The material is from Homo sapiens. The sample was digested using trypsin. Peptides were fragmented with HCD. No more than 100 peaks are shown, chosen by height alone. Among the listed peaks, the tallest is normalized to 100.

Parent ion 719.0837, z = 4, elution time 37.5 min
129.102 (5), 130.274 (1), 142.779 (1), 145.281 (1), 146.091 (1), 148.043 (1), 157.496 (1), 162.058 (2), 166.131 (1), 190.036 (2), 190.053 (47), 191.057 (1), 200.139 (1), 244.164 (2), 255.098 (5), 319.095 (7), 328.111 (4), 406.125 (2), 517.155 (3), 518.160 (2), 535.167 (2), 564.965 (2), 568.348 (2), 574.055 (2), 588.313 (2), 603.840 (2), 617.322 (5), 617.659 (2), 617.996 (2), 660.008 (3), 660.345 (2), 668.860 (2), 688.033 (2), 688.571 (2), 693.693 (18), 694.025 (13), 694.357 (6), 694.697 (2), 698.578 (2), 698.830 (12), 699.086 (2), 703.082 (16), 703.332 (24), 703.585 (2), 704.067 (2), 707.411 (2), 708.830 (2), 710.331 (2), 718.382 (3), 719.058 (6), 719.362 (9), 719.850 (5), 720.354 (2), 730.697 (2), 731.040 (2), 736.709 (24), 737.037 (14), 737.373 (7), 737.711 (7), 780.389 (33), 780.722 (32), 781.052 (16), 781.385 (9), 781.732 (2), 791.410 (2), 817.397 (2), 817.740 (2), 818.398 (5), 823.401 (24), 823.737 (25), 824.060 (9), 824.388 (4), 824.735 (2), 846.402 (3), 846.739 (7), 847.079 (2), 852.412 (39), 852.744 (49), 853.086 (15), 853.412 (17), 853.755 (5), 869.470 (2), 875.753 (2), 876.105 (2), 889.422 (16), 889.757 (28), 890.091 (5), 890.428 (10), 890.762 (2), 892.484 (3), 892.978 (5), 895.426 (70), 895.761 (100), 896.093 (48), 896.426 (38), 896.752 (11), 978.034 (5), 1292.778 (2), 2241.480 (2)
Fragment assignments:
603.840  y11++
588.313  y16+++
617.322  y17+++ +S
660.008  y18+++ +Q
693.693  y19+++ +T
736.709  y20+++ +E
780.389  y21+++ +M
823.401  y22+++ +E
852.412  y23+++ +S
895.426  y24+++ +E
190.053  b1 +[Acetyl]-M[Oxidation]
319.095  b2 +E
406.125  b3 +S
535.167  b4 +E
255.098  b2-CH4SO
517.155  b4-H2O
162.058  a1
703.082  precursor-CH4SO++++
191.057  b1 isotope
518.160  b4-H2O isotope
617.659  y17+++ isotope
617.996  y17+++ 2nd isotope
660.345  y18+++ isotope
694.025  y19+++ isotope
694.357  y19+++ 2nd isotope
694.697  y19+++ 3rd isotope
703.332  precursor-CH4SO++++ isotope
703.585  precursor-CH4SO++++ 2nd isotope
737.037  y20+++ isotope
737.373  y20+++ 2nd isotope
737.711  y20+++ 3rd isotope
780.722  y21+++ isotope
781.052  y21+++ 2nd isotope
781.385  y21+++ 3rd isotope
823.737  y22+++ isotope
852.744  y23+++ isotope
853.086  y23+++ 2nd isotope
895.761  y24+++ isotope
896.093  y24+++ 2nd isotope
896.426  y24+++ 3rd isotope
Interpretation: [Acetyl]-M[Oxidation]ESEMETQSARAEEGFTQVTRKGGR [fairly confident, 90%]
Formula: C115H189N37O45S2 | Error: -0.8 ppm | Matched intensity: 75% | Protein's organism: Homo sapiens | Order taken from the database: A10-E14, G15-R25